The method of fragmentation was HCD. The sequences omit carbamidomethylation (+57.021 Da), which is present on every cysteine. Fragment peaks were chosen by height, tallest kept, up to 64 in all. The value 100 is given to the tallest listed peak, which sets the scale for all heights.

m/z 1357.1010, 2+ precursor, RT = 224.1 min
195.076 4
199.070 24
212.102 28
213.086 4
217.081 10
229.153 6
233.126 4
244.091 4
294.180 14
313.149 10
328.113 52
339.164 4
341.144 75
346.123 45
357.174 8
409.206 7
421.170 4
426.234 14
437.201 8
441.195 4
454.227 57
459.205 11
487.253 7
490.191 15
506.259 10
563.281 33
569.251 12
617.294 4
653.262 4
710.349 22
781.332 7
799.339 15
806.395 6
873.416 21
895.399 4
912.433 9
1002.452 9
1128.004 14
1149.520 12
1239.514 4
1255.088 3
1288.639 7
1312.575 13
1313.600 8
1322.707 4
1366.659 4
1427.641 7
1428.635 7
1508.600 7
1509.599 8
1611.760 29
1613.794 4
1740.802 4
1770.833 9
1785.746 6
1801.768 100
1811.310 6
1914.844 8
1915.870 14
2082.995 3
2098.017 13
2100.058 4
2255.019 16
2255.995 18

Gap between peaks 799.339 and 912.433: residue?
A difference of 113.094 is observed; it matches leucine or isoleucine (L/I), residue mass 113.084.

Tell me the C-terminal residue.
Lysine, K.

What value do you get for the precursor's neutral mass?
It is 2712.187 Da, since (m/z − 1.00728) × 2 gives that value.

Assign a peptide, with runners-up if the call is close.
DTEIPNELPYNDYFEYFGPDFK, confident

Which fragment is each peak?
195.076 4 ?
199.070 24 b2-H2O
212.102 28 internal-PN
213.086 4 internal-PD
217.081 10 b2
229.153 6 ?
233.126 4 ?
244.091 4 internal-NE
294.180 14 y2
313.149 10 ?
328.113 52 b3-H2O
339.164 4 internal-NEL-H2O
341.144 75 internal-PNE
346.123 45 b3
357.174 8 internal-NEL
409.206 7 y3
421.170 4 ?
426.234 14 ?
437.201 8 ?
441.195 4 b4-H2O
454.227 57 internal-EIPN
459.205 11 b4
487.253 7 ?
490.191 15 internal-PYND
506.259 10 y4
563.281 33 y5
569.251 12 ?
617.294 4 ?
653.262 4 ?
710.349 22 y6
781.332 7 b7-H2O
799.339 15 b7
806.395 6 ?
873.416 21 y7
895.399 4 b8-NH3
912.433 9 b8
1002.452 9 y8
1128.004 14 y18(2+)
1149.520 12 y9
1239.514 4 ?
1255.088 3 ?
1288.639 7 ?
1312.575 13 y10
1313.600 8 ?
1322.707 4 ?
1366.659 4 ?
1427.641 7 ?
1428.635 7 ?
1508.600 7 ?
1509.599 8 ?
1611.760 29 ?
1613.794 4 ?
1740.802 4 ?
1770.833 9 ?
1785.746 6 ?
1801.768 100 y14
1811.310 6 ?
1914.844 8 y15
1915.870 14 ?
2082.995 3 ?
2098.017 13 ?
2100.058 4 ?
2255.019 16 y18
2255.995 18 ?

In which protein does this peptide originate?
Histone deacetylase 1 (HDAC1, Q13547), residues 321 to 342.